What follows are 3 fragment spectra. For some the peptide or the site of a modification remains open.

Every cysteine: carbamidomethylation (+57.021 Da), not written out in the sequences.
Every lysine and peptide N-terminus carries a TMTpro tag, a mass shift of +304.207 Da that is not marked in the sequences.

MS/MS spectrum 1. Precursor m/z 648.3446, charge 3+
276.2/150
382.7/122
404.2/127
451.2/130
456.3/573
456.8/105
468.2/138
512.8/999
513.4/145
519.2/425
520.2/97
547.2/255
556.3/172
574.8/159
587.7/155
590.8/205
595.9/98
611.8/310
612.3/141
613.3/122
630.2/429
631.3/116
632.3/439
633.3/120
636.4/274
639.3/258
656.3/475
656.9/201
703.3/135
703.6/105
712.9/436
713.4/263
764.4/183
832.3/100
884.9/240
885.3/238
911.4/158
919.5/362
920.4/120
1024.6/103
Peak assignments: y2 +TR at 276.2; y3 +Q at 404.2; y4 +D at 519.2; y5 +I at 632.3; y6 +A at 703.3; y7 +E at 832.3; y8 +S at 919.5; b1 +Y at 468.2; b3 +PA at 636.4; b4 +Q at 764.4; b5 +F at 911.4; b5++ at 456.3; b6 +I at 1024.6; b6++ at 512.8; b7++ +S at 556.3; b9++ +EA at 656.3; b10++ +I at 712.9; b13++ +DQT at 884.9; y8-H2O++ at 451.2; b8-H2O++ at 611.8; b2-H2O or b7-H2O++ at 547.2; y4 13C at 520.2; y5 13C at 633.3; y8 13C at 920.4
Hits:
- YPAQFISEAIDQTR (99%)
Share of listed intensity explained: 70%; Protein match: Isoleucine--tRNA ligase (ileS, A0ABY3WPJ7); Protein positions: 553-566; Order not fixed by the main ion series: P2-A3

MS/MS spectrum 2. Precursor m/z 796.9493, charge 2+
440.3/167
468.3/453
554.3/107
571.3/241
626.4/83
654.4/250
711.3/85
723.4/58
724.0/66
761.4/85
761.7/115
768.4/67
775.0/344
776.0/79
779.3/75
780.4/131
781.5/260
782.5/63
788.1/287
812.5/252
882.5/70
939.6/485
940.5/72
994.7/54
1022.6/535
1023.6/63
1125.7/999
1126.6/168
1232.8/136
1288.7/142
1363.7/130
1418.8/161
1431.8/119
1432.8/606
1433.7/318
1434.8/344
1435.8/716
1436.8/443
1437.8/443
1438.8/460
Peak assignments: y4 at 571.3; y6 +PL at 781.5; y7 +T at 882.5; y8 +G at 939.6; y9 +W at 1125.7; b1 +Y at 468.3; b2 +W at 654.4; b3 +G at 711.3; b4 +T at 812.5; b6 +PL at 1022.6; b8 +PI at 1232.8; b9 +W at 1418.8; a1 at 440.3; a2 at 626.4; a6 at 994.7; y4-NH3 or y9-H2O++ at 554.3; prec-H2O++ at 788.1; y6 13C at 782.5; y8 13C at 940.5; b6 13C at 1023.6; y9 13C at 1126.6
Hits:
- YWGTPLPIWR (50%)
- YWGTPLPLWR (50%)
The I/L forms fit the peaks equally well.

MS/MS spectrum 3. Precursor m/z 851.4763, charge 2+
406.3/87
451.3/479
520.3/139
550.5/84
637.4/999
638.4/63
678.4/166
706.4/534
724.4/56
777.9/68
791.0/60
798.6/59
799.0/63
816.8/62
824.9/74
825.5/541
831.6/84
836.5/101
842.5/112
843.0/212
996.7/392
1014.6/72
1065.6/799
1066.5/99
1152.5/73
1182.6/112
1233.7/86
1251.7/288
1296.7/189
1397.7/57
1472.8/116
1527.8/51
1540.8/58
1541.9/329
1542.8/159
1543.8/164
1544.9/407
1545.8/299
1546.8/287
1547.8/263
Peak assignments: y1 +K at 451.3; y2 +V at 550.5; y3 +S at 637.4; y6 +FPD at 996.7; y7 +W at 1182.6; y8 +N at 1296.7; b1 +T at 406.3; b2 +N at 520.3; b3 +W at 706.4; b6 +FPD at 1065.6; b7 +S at 1152.5; b8 +V at 1251.7; y5-H2O at 831.6; b4-NH3 at 836.5; b8-H2O at 1233.7; a3 at 678.4; a4 at 825.5; prec-H2O++ at 842.5; y3 13C at 638.4; b6 13C at 1066.5
Hits:
- TNWFPDSVK (99%)
Share of listed intensity explained: 65%; Protein match: Isoleucine--tRNA ligase (ileS, A0ABY3WPJ7); Protein positions: 433-441; Order not fixed by the main ion series: F4-D6

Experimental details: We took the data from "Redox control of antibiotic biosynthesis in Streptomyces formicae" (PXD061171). Species sampled: Streptomyces formicae. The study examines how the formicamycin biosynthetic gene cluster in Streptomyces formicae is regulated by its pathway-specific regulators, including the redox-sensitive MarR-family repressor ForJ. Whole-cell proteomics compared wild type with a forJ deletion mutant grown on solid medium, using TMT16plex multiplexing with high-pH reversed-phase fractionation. Sample details: material: whole-cell biomass; medium: SFM agar; time: 5 days growth. Digest: trypsin. The fragmentation method was CID, and the measurements were made on Orbitrap Eclipse. The fragment scans are low resolution (about ±0.5 m/z).